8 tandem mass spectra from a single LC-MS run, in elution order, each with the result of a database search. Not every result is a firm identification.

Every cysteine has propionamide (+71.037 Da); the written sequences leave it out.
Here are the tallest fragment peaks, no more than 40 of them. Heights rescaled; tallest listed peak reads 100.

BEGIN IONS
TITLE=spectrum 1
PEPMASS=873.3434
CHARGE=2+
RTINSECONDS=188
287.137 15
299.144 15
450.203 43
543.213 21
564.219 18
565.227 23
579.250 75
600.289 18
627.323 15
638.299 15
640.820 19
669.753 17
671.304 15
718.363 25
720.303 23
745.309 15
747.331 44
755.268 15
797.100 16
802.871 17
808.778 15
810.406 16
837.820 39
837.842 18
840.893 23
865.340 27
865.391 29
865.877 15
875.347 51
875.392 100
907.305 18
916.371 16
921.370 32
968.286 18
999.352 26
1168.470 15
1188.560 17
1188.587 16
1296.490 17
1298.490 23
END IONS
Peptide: KSCCSCCPAECEK [strong, 90%]
Modifications: only the fixed ones | Calculated mass: 1744.6711 Da | Error: +0.7 ppm | Bonds covered: 5 of 12 | Protein match: Metallothionein-3 (MT3, P25713)
Fragment annotation:
- y3, 450.203
- y4, 579.250
- y6, 747.331
- y7, 921.370
- b4, 564.219
- b7, 999.352
- b10, 1296.490
- y10-H2O 2+, 669.753

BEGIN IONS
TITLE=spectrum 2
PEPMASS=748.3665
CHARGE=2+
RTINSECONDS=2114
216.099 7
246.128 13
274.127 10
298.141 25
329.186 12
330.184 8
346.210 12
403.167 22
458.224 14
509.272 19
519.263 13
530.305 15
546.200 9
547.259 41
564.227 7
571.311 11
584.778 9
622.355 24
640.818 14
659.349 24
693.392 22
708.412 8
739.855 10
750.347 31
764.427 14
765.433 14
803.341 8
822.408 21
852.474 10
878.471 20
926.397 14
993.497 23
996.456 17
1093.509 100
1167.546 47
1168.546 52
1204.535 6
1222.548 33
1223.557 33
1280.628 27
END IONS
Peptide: SQICDNAALYAQK [very strong, 99%]
Modifications: only the fixed ones | Calculated mass: 1494.7137 Da | Error: +3.2 ppm | Bonds covered: 9 of 12 | Protein match: Exportin-2 (CSE1L, P55060)
Fragment annotation:
- y3, 346.210
- y4, 509.272
- y5, 622.355
- y6, 693.392
- y7, 764.427
- y8, 878.471
- y9, 993.497
- y10, 1167.546
- y11, 1280.628
- y11 2+, 640.818
- b2, 216.099
- b3, 329.186
- b7, 803.341
- b11-NH3, 1204.535
- parent-NH3 2+, 739.855
- y10 13C, 1168.546
Likely co-fragmented peptide: VCEPCYEQLNR (2+, m/z 748.34): b3 403.167, y4 530.305, y5 659.349, y6 822.408, y7 996.456, y8 1093.509, y9 1222.548

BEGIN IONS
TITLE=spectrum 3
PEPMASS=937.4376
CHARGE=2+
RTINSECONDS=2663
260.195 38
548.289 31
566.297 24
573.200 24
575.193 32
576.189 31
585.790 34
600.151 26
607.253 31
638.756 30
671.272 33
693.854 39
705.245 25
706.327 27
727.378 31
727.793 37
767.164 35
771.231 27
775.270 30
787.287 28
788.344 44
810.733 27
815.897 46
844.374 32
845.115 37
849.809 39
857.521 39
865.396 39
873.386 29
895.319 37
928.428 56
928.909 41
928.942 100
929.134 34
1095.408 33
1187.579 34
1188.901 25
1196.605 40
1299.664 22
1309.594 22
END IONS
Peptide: EDDGASIVCSVNHESLK [strong, 90%]
Modifications: only the fixed ones | Calculated mass: 1872.8524 Da | Error: +4.4 ppm | Bonds covered: 4 of 16 | Protein match: Cell adhesion molecule 3 (CADM3, Q8N126)
Fragment annotation:
- y2, 260.195
- y6, 727.378
- y11, 1299.664
- y12 2+, 693.854
- b6, 575.193
- parent-H2O 2+, 928.428
- parent-NH3 2+, 928.909

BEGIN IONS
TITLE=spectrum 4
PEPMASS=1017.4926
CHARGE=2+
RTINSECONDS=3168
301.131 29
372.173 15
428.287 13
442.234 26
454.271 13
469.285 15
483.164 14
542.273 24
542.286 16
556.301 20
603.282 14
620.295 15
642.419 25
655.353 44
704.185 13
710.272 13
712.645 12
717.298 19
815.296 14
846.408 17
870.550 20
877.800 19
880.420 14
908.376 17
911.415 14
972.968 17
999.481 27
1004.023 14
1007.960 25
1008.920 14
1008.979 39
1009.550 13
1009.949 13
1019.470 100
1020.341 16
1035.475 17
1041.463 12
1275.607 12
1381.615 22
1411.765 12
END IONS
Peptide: YHAAVLTNSAEWEAACVK [weak, 60%] / something unlisted [weak, 40%]
Fragment annotation:
- b2, 301.131
- b3, 372.173
- b5, 542.273
- b6, 655.353
- parent-NH3 2+, 1008.979

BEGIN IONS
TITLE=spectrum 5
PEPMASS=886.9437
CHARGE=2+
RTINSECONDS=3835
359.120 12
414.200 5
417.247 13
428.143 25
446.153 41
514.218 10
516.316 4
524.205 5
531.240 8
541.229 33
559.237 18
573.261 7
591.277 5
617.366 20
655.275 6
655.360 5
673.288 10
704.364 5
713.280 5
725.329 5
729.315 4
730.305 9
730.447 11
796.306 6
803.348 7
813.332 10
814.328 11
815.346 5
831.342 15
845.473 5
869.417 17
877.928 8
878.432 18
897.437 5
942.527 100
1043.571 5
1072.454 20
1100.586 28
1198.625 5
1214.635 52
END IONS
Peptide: DENSINGTPDITVEIR [very strong, 99%]
Modifications: none | Calculated mass: 1771.8588 Da | Error: +7.9 ppm | Bonds covered: 11 of 15 | Protein match: Glycogen debranching enzyme (AGL, P35573)
Fragment annotation:
- y3, 417.247
- y4, 516.316
- y5, 617.366
- y6, 730.447
- y7, 845.473
- y8, 942.527
- y9, 1043.571
- y10, 1100.586
- y11, 1214.635
- b3, 359.120
- b4, 446.153
- b5, 559.237
- b6, 673.288
- b7, 730.305
- b8, 831.342
- y12-H2O 2+, 655.360
- b4-H2O, 428.143
- b5-H2O, 541.229
- b6-H2O, 655.275
- b7-NH3, 713.280
- b8-H2O, 813.332
- b8-NH3, 814.328
- a5, 531.240
- parent-H2O 2+, 877.928
- parent-NH3 2+, 878.432

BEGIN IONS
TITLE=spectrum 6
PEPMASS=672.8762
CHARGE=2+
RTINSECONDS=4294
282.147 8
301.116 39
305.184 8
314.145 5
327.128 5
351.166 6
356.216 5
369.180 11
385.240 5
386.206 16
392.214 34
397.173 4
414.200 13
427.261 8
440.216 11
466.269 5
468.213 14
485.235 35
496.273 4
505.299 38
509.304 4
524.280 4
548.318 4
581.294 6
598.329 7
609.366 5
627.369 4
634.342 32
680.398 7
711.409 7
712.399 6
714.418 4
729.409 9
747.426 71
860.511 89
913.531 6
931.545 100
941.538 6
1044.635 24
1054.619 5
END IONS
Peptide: DANIALLELSASK [very strong, 99%]
Modifications: none | Calculated mass: 1343.7296 Da | Error: +6.1 ppm | Bonds covered: 8 of 12 | Protein match: ERC protein 2 (ERC2, O15083)
Fragment annotation:
- y3, 305.184
- y4, 392.214
- y5, 505.299
- y6, 634.342
- y7, 747.426
- y8, 860.511
- y9, 931.545
- y10, 1044.635
- b3, 301.116
- b4, 414.200
- b5, 485.235
- b6, 598.329
- b7, 711.409
- y7-H2O, 729.409
- y9-H2O, 913.531
- b4-NH3, 397.173
- b5-NH3, 468.213
- b6-NH3, 581.294
- a4, 386.206
- int LLE, 356.216

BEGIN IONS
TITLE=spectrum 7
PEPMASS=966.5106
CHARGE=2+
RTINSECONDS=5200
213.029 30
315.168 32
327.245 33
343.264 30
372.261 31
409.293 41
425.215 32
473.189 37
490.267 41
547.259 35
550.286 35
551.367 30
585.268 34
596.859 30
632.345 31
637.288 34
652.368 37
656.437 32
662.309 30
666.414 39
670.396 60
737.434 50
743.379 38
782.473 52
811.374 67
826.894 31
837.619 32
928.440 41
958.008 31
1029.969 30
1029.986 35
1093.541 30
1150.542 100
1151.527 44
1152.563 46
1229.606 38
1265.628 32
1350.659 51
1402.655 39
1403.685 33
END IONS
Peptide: DRADPQQLPEAVPAGLVR [weak, 55%] / something unlisted [weak, 45%]
Fragment annotation:
- y8, 782.473
- b7, 811.374
- b10, 1150.542
- parent-NH3 2+, 958.008

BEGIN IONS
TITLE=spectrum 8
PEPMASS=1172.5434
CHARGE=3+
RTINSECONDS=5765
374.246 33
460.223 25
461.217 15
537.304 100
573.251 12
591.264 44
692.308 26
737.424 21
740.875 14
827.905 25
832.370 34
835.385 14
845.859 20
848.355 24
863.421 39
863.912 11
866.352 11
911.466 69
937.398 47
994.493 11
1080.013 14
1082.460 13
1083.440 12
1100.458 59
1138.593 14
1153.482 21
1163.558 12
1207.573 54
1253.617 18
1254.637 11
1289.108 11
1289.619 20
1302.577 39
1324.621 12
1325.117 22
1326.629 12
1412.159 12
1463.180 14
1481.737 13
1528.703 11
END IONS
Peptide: SSWVMTCAYAPSGNFVACGGLDNMCSIYNLK [strong, 90%]
Modifications: only the fixed ones | Calculated mass: 3514.5488 Da | Error: +16.9 ppm | Bonds covered: 10 of 30 | Protein match: Guanine nucleotide-binding protein G(I)/G(S)/G(T) subunit beta-3 (GNB3, P16520)
Fragment annotation:
- y3, 374.246
- y4, 537.304
- y6, 737.424
- y7, 911.466
- y26 2+, 1463.180
- y27 2+, 1528.703
- b4, 460.223
- b5, 591.264
- b6, 692.308
- b7, 866.352
- b8, 937.398
- b9, 1100.458
- b5-H2O, 573.251
- b7-H2O, 848.355
- b9-H2O, 1082.460
- b10-H2O, 1153.482

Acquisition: The sample comes from Homo sapiens. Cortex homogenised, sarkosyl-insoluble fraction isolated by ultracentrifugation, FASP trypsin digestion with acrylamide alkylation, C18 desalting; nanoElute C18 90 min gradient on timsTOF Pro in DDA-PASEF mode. Sample conditions: material: cerebral cortex; clinical group: Alzheimer disease; extract: sarkosyl-insoluble fraction. The peptides result from digestion with trypsin. Recorded on timsTOF Pro.